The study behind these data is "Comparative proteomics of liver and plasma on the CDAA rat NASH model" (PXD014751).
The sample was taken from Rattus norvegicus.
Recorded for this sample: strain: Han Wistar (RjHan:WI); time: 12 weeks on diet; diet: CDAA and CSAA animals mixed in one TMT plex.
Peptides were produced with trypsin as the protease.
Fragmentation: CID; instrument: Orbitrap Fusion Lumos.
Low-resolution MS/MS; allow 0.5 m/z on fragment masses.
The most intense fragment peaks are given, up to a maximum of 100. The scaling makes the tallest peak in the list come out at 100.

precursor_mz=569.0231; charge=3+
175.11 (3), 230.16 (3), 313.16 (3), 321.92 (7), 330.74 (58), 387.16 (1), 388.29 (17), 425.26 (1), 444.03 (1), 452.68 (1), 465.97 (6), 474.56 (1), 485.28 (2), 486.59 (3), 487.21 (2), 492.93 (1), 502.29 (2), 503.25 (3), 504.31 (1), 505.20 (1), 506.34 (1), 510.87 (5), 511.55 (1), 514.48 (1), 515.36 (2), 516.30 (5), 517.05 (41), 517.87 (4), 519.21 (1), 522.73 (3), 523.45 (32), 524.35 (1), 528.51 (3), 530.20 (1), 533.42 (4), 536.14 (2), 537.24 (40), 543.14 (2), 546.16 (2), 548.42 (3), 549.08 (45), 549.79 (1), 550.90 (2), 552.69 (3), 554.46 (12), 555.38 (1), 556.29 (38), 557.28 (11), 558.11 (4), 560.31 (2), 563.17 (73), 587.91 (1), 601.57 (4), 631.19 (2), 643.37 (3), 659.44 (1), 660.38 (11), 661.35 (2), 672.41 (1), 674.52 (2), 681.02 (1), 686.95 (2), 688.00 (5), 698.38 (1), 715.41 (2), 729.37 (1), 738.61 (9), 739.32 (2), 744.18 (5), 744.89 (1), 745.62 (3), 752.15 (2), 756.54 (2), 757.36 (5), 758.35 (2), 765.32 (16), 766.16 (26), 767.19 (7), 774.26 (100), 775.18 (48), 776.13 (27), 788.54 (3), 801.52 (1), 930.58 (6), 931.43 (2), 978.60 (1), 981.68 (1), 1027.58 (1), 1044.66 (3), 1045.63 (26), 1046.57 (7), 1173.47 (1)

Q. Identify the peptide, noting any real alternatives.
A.
* [TMT6plex]-TIK[TMT6plex]EDQK[TMT6plex]R (confidence 99%)

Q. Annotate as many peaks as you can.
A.
175.11: y1+
330.74: y3++
388.29: y4++
465.97: b4++
523.45: b5++
563.17: precursor-H2O+++
643.37: y3-NH3+
660.38: y3+
661.35: y3+ 13C
688.00: y7++
766.16: b7++
930.58: b4+
931.43: b4+ 13C
1045.63: b5+
1046.57: b5+ 13C

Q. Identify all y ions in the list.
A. y1, y3, y4 and y7.

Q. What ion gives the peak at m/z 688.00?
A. The ion at m/z 688.00 is y7++, corresponding to the last 7 residues (IKEDQKR), charge 2+.

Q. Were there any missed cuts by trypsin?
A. Missed after K3 and K7; count 2.